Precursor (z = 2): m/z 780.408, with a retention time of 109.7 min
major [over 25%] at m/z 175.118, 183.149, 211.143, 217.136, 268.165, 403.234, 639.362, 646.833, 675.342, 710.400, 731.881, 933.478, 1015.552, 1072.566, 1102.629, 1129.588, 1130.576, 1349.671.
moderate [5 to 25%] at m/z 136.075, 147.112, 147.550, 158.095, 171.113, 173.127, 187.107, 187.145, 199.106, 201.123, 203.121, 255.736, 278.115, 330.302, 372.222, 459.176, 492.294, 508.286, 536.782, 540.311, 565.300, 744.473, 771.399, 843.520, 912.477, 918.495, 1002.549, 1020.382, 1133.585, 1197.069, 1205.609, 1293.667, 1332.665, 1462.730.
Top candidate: PLGYGGPHAAFFAVR
Probability: 0.99
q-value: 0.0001
Protein match: Glycine dehydrogenase (decarboxylating), mitochondrial (GLDC, P23378)
Location: 323-337
Termini: one end was not made by the enzyme
Order taken from the database: H8-A9, F12-V14
Annotated peaks: Y immonium 136.075; y1-NH3+ 158.095; internal LG 171.113; y1+ 175.118; a2+ 183.149; b2+ 211.143; b3+ 268.165; internal GYG 278.115; y4+ 492.294; y9++ 508.286; y10++ 536.782; y11++ 565.300; y5+ 639.362; y12++ 646.833; y13++ 675.342; y6+ 710.400; y14++ 731.881; prec-H2O++ 771.399; y8+ 918.495; y9+ 1015.552; y10+ 1072.566; y11+ 1129.588; y13-NH3+ 1332.665; y13+ 1349.671

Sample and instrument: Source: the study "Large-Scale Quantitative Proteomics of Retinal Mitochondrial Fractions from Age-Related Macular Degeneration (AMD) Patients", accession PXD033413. The sample analysed here came from Homo sapiens. Recorded for this sample: material: retinal pigment epithelium, organelle-enriched fraction; clinical group: no AMD (Minnesota Grading System stage 1). Digestion: trypsin. Source instrument: Orbitrap Fusion Lumos.